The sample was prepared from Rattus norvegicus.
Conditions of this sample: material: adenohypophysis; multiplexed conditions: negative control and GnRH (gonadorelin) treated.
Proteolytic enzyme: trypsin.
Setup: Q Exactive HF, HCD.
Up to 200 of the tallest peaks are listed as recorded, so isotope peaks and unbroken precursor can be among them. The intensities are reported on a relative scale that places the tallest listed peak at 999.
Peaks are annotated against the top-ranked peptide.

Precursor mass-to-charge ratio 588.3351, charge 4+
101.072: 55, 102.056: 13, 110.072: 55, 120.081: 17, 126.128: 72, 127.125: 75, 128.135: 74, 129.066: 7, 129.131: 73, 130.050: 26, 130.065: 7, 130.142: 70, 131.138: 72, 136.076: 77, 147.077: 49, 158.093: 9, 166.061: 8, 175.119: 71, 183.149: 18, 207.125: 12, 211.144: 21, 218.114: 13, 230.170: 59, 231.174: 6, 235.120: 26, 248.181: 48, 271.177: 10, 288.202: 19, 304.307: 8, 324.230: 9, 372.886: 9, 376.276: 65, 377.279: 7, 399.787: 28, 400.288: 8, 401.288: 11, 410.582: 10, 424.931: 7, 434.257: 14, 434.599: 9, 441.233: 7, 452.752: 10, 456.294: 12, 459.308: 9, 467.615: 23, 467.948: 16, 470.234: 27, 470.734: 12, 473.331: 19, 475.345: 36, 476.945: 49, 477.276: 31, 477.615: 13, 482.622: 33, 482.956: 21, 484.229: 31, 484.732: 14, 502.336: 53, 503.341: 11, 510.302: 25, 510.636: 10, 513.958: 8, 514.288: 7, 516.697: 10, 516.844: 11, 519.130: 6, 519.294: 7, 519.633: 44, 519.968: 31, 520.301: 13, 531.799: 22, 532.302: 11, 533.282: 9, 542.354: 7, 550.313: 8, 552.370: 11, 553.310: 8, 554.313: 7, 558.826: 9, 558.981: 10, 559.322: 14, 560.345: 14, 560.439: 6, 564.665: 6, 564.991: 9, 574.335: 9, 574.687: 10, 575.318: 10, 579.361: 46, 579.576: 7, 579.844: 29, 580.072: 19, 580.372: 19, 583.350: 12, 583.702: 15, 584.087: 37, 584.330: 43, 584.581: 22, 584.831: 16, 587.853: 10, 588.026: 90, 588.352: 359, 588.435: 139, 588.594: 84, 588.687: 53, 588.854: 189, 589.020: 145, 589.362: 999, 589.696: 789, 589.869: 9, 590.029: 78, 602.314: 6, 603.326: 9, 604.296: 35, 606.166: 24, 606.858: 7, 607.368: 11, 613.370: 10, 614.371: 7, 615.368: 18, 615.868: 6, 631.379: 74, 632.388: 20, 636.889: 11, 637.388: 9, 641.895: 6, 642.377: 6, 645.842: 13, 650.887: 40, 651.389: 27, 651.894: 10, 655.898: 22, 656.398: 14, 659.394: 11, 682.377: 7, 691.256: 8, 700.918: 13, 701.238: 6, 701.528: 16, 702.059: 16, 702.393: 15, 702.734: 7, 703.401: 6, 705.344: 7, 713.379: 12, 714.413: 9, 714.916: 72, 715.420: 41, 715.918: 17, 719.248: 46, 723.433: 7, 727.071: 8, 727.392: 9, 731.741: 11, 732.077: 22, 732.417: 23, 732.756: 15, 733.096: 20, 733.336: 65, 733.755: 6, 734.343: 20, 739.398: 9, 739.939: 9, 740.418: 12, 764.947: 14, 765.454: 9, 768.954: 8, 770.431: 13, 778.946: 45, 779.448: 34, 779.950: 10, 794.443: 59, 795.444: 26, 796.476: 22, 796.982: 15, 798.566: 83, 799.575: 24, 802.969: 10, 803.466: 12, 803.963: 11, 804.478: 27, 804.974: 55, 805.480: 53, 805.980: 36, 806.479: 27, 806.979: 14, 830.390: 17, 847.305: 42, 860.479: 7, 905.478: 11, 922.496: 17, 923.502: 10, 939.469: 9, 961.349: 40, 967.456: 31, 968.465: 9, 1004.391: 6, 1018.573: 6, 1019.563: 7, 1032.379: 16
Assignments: 101.072 imm. Q | 102.056 imm. E | 126.128 tag reporter | 127.125 tag reporter | 128.135 tag reporter | 129.131 tag reporter | 130.142 tag reporter | 131.138 tag reporter | 136.076 imm. Y | 158.093 y1-NH3 | 175.119 y1 | 230.170 whole tag | 231.174 whole tag M+1 | 271.177 y2-NH3 | 288.202 y2 | 372.886 b5+++ | 401.288 y3 | 410.582 b6+++ | 434.257 b7+++ | 452.752 y7-H2O++ | 476.945 b8+++ | 477.276 b8+++ M+1 | 477.615 b8+++ M+2 | 502.336 y4 | 503.341 y4 M+1 | 519.633 b9+++ | 519.968 b9+++ M+1 | 520.301 b9+++ M+2 | 550.313 b5-NH3++ | 558.826 b5++ | 606.858 b6-NH3++ | 613.370 y5-H2O | 614.371 y5-H2O M+1 | 615.368 b6++ | 615.868 b6++ M+1 | 631.379 y5 | 632.388 y5 M+1 | 642.377 b7-NH3++ | 650.887 b7++ | 651.389 b7++ M+1 | 651.894 b7++ M+2 | 714.916 b8++ | 715.420 b8++ M+1 | 715.918 b8++ M+2 | 770.431 b9-NH3++ | 778.946 b9++ | 779.448 b9++ M+1 | 779.950 b9++ M+2 | 794.443 y6 | 795.444 y6 M+1 | 860.479 b10++ | 905.478 y7-NH3 | 922.496 y7 | 923.502 y7 M+1
Best hit: [+229.1629]-K[+229.1629]DREELAQQYETILR
P(correct): 99%
Calculated monoisotopic mass: 2349.3058 Da
Backbone bonds with an ion: 10 of 14
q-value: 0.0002
Protein: Synaptic vesicle glycoprotein 2A (Sv2a, Q02563)
Measured neutral mass: 2349.311 Da
Residues whose order the peaks leave open: K1-E5
Likely co-fragmented peptide: [+229.1629]-VC[+57.0215]DEPHPLLVK[+229.1629], 3+, precursor 589.01. Ions: 376.276 y1 | 475.345 y2 | 604.296 b3 | 733.336 b4 | 798.566 y5 | 830.390 b5 | 967.456 b6